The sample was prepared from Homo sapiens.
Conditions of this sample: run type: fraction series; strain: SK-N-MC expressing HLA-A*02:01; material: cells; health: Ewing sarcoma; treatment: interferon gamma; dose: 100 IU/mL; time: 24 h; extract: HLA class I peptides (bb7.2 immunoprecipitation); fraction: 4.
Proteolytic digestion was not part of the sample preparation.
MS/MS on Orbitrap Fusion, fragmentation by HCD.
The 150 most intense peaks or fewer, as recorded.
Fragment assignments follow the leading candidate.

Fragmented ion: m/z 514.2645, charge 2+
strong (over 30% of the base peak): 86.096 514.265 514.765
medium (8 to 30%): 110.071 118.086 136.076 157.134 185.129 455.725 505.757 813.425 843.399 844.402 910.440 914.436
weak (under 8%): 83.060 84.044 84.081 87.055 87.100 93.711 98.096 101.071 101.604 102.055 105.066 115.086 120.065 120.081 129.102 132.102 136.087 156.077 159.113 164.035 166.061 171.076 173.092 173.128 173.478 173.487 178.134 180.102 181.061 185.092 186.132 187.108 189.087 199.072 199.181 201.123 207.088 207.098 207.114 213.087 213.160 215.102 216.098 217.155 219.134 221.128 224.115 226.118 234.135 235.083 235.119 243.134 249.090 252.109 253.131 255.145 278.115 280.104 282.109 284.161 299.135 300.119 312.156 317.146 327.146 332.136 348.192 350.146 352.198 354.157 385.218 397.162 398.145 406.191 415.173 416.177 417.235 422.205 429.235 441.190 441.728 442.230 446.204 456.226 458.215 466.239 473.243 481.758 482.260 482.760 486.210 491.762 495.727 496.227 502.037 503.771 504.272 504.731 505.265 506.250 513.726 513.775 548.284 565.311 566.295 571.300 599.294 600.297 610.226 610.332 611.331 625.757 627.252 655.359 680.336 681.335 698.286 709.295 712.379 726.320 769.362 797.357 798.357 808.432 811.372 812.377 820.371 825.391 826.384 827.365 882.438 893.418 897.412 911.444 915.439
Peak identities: y1+ 118.086; y2+ 217.155; y4+ 429.235; y5+ 566.295; y6+ 680.336; y7+ 843.399; y7++ 422.205; y8+ 914.436; b2+ 185.129; b3+ 348.192; b5+ 599.294; b7+ 811.372; b7++ 406.191; b8+ 910.440; b8++ 455.725; y5-H2O+ 548.284; y7-H2O+ 825.391; y8-NH3+ 897.412; b8-NH3+ 893.418; a2+ 157.134; a5+ 571.300; precursor-H2O++ 505.265; precursor-NH3++ 505.757; precursor++ 514.265; internal PD-CO 185.092; internal DV-CO 187.108; internal PD 213.087; internal DV 215.102; internal NH-CO 224.115; internal HP 235.119; internal NH 252.109; internal YN 278.115; internal PDV 312.156; internal HPD 350.146; internal YNH 415.173; internal AYNH 486.210; L/I immonium 86.096; N immonium 87.055; H immonium 110.071; Y immonium 136.076; L/I immonium isotope 87.100; b2+ isotope 186.132; internal YNH isotope 416.177; b8++ isotope 456.226; precursor++ isotope 514.765; b5+ isotope 600.297; y6+ isotope 681.335; b7+ isotope 812.377; y7+ isotope 844.402; b8+ isotope 911.444; y8+ isotope 915.439
ID: IAYNHPDVV (0.99)
PTMs: none
Molecular formula: C47H70N12O14
Matched intensity: 71%
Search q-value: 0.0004
From protein: Rabankyrin-5 (ANKFY1, Q9P2R3)
Protein positions: 551-559
Precursor neutral mass: 1026.514 Da
Residues the ladder does not order: P6-D7